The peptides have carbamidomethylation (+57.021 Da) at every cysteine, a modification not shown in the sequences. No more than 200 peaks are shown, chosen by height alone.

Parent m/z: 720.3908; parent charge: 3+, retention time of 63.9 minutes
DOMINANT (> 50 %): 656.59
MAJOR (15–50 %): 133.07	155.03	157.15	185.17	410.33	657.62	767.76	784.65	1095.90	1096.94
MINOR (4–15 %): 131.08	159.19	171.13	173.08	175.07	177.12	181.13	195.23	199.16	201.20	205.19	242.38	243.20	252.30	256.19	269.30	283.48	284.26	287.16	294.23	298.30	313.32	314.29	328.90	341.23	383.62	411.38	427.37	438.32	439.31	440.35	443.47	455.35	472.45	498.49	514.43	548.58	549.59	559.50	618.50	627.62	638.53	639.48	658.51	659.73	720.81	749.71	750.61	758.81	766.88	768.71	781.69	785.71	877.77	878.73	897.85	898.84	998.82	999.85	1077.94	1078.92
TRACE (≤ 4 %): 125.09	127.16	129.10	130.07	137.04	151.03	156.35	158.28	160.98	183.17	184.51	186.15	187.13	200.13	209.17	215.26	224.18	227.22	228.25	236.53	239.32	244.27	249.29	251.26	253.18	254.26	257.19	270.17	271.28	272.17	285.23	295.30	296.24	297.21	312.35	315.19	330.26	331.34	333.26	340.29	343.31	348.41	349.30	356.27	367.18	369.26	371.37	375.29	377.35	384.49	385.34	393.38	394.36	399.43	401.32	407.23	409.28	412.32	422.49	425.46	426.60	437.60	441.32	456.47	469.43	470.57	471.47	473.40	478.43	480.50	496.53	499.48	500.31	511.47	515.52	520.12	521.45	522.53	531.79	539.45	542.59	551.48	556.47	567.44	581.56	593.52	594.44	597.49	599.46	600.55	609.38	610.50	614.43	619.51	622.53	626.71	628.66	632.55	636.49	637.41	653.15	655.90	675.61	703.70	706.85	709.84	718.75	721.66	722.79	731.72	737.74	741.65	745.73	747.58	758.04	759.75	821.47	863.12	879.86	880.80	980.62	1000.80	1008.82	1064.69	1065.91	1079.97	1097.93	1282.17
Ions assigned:
m/z 175.07: y1 +R
m/z 472.45: y4 +PSI
m/z 559.50: y5 +S
m/z 656.59: y6 +P
m/z 328.90: y6^2+
m/z 784.65: y7 +Q
m/z 897.85: y8 +L
m/z 998.82: y9 +T
m/z 1095.90: y10 +P
m/z 185.17: b2 +AI
m/z 298.30: b3 +L
m/z 427.37: b4 +E
m/z 498.49: b5 +A
m/z 627.62: b6 +E
m/z 781.69: b8 +PG
m/z 1064.69: b10 +PW
m/z 638.53: y6-18
m/z 157.15: y1-18 or a2
m/z 159.19: imm(W)
m/z 473.40: y4 13C
m/z 499.48: b5 13C
m/z 628.66: b6 13C
m/z 657.62: y6 13C
m/z 785.71: y7 13C
m/z 898.84: y8 13C
m/z 999.85: y9 13C
m/z 1096.94: y10 13C
Match: AILEAEPGPWPTLQPSPSIR
Est. probability: 99%
Modified residues: none; Monoisotopic mass: 2158.1423 Da; Precursor mass error: +3.8 ppm; Bonds covered: 14 of 19; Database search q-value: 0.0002; Species: Sus scrofa; Residues the ladder does not order: A1-I2, P7-G8, P9-W10, P17-I19

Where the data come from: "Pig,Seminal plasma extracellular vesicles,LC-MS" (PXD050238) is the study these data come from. Species: Sus scrofa domesticus. Conditions of this sample: strain: Yorkshire; material: seminal plasma extracellular vesicles; extract: ultracentrifugation-isolated vesicles, urea lysis, FASP trypsin digest. The protein sample was treated with trypsin for digestion. MS instrument: Orbitrap Fusion | fragmentation: HCD. Fragment m/z values are accurate only to about 0.5.